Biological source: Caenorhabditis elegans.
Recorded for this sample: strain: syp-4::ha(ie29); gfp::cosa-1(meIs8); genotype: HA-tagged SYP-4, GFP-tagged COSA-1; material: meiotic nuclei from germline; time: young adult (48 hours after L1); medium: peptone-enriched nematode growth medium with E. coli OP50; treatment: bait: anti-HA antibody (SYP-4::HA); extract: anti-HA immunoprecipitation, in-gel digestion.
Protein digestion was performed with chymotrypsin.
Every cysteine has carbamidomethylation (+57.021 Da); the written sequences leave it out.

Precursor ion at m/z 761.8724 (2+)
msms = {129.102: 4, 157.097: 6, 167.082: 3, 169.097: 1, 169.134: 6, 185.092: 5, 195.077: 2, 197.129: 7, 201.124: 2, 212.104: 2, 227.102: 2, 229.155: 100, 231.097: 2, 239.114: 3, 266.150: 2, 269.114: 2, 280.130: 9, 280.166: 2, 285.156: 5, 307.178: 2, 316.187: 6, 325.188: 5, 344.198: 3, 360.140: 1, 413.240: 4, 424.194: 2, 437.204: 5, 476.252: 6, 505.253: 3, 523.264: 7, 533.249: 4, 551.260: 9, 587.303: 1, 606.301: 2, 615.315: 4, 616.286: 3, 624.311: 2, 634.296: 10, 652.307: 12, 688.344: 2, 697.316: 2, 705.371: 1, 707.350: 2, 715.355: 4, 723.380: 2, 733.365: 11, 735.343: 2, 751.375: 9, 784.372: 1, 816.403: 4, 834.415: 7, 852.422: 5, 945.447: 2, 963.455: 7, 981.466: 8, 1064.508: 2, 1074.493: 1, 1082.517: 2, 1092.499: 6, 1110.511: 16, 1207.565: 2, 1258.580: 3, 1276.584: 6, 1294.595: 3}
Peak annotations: 229.155 -> y_2 +PL | 316.187 -> y_3 +S | 413.240 -> y_4 +P | 551.260 -> b_5 | 652.307 -> b_6 +T | 751.375 -> b_7 +V | 852.422 -> b_8 +T | 981.466 -> b_9 +E | 1110.511 -> b_10 +E | 1207.565 -> b_11 +P | 1294.595 -> b_12 +S | 688.344 -> y_13-H2O²⁺ | 533.249 -> b_5-H2O | 634.296 -> b_6-H2O | 733.365 -> b_7-H2O | 834.415 -> b_8-H2O | 963.455 -> b_9-H2O | 1092.499 -> b_10-H2O | 1276.584 -> b_12-H2O | 201.124 -> a_2 | 523.264 -> a_5 | 624.311 -> a_6 | 723.380 -> a_7 | 1082.517 -> a_10 | 157.097 -> internal-PS-CO | 167.082 -> internal-PS-H2O | 185.092 -> internal-PS | 227.102 -> internal-EP | 231.097 -> internal-TE | 239.114 -> internal-HT | 285.156 -> internal-VAN | 360.140 -> internal-TEE | 424.194 -> internal-ANHT
Peptide candidates:
1) EVANHTVTEEPSPL	99%
Elemental formula: C65H103N17O25
Precursor mass error: -0.6 ppm
Share of listed intensity explained: 74%
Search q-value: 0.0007
Protein: Twenty One u-rna (21U-RNA) biogenesis Fouled Up (tofu-5, Q23096)
Order not shown by the fragments: E1-H5, P13-L14